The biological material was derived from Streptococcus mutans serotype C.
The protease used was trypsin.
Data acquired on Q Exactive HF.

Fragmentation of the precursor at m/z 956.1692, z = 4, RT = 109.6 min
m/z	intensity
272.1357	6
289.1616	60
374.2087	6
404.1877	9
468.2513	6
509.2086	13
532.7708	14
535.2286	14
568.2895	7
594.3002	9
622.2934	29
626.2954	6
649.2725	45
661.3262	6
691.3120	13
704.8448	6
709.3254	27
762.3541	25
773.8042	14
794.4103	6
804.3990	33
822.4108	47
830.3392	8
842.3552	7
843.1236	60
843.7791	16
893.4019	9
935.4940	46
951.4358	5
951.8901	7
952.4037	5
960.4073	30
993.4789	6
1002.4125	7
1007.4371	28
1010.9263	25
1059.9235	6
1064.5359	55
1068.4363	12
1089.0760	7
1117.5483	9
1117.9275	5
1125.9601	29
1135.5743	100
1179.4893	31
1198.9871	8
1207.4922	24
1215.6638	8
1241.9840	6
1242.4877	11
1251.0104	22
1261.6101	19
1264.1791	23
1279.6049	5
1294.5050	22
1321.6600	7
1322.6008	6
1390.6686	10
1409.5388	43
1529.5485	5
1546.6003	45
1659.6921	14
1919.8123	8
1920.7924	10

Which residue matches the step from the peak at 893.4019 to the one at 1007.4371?
The residue mass of asparagine (N) is 114.0429, which matches the gap of 114.0352.

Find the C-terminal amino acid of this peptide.
Arginine (R).

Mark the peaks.
y2-NH3: 272.1357
y2: 289.1616
internal PYL: 374.2087
y3: 404.1877
b9++: 468.2513
b5: 509.2086
b10++: 532.7708
y4: 535.2286
b11++: 568.2895
a6: 594.3002
b6: 622.2934
internal PYLHD: 626.2954
y5: 649.2725
b12++: 661.3262
b7-H2O: 691.3120
b13++: 704.8448
b7: 709.3254
y6: 762.3541
y13++: 773.8042
a8: 794.4103
b8-H2O: 804.3990
b8: 822.4108
y14++: 830.3392
y7: 893.4019
b9: 935.4940
y16-NH3++: 951.8901
y16++: 960.4073
y17-NH3++: 1002.4125
y8: 1007.4371
y17++: 1010.9263
y18-NH3++: 1059.9235
b10: 1064.5359
y18++: 1068.4363
y19++: 1125.9601
b11: 1135.5743
y10: 1179.4893
y20++: 1207.4922
y21-H2O++: 1241.9840
y21-NH3++: 1242.4877
y21++: 1251.0104
y11: 1294.5050
b12: 1321.6600
b13-H2O: 1390.6686
y12: 1409.5388
y13: 1546.6003
y14: 1659.6921
y16: 1919.8123

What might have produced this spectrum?
AANDHLSILEAWSYDDTPYLHDDGDNMINMDNR
Match probability: 99%

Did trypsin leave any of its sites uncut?
The peptide contains none.

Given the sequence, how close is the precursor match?
Using the theoretical m/z of 956.1665, one obtains an error of +2.8 ppm.

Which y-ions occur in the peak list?
y2, y3, y4, y5, y6, y7, y8, y10, y11, y12, y13, y14, y16, y17, y18, y19, y20 and y21.

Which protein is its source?
dextransucrase (gtfC, M4JD26), residues 506 to 538.